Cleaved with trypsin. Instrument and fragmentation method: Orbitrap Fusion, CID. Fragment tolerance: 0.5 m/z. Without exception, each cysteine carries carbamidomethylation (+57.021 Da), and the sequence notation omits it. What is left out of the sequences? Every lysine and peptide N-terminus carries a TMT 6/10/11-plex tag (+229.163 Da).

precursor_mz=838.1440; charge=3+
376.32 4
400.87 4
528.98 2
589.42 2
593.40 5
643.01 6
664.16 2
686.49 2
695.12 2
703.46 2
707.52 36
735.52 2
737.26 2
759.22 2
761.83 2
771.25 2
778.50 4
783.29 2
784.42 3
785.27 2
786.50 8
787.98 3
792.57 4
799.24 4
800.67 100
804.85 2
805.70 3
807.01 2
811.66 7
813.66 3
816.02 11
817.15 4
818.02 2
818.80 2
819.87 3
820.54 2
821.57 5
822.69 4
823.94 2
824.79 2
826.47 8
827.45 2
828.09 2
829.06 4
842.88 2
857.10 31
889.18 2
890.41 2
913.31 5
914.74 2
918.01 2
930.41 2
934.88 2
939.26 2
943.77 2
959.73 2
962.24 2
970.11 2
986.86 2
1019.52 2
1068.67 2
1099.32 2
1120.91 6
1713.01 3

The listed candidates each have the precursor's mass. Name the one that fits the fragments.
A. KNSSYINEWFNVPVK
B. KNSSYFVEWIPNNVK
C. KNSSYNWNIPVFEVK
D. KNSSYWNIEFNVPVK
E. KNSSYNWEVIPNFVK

Option B: KNSSYFVEWIPNNVK.

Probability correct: 99%
Fragment assignments: y1 376.32, y5^2 400.87, b6^2 593.40, b7^2 643.01, y4 703.46, b8^2 707.52, b9^2 or y5 800.67, b10^2 857.10, b10 1713.01